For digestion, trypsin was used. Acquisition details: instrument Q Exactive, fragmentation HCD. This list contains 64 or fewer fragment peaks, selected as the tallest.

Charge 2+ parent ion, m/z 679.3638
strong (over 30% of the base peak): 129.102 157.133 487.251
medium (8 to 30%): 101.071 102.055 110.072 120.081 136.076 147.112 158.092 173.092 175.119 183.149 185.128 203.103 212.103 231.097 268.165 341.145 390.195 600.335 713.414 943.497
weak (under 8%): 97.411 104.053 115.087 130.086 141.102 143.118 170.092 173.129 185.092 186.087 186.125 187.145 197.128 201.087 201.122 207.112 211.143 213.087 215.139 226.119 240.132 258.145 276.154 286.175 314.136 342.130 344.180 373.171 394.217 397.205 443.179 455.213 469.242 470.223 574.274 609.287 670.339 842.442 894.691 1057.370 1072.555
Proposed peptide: ALTETELLPNEK (firm)
Modifications: none
Elemental formula: C59H100N14O22
Intensity explained: 66%
Bond coverage: 9 of 11
Order taken from the database: A1-L2, T5-E6
Ions assigned: imm E 102.055, y1-H2O+ 129.102, y1-NH3+ 130.086, y1+ 147.112, a2+ 157.133, internal LP-CO 183.149, b2+ 185.128, internal LT-CO 187.145, internal LT-H2O 197.128, internal TE-CO 203.103, internal LP 211.143, internal PN 212.103, internal TE-H2O 213.087, internal LT 215.139, internal TE 231.097, y2-H2O+ 258.145, b3-H2O+ 268.165, y2+ 276.154, b3+ 286.175, internal PNE 341.145, internal LTE 344.180, y3-NH3+ 373.171, y3+ 390.195, b4-H2O+ 397.205, y4-H2O+ 469.242, y4-NH3+ 470.223, y4+ 487.251, y5+ 600.335, y6+ 713.414, y8+ 943.497, y9+ 1072.555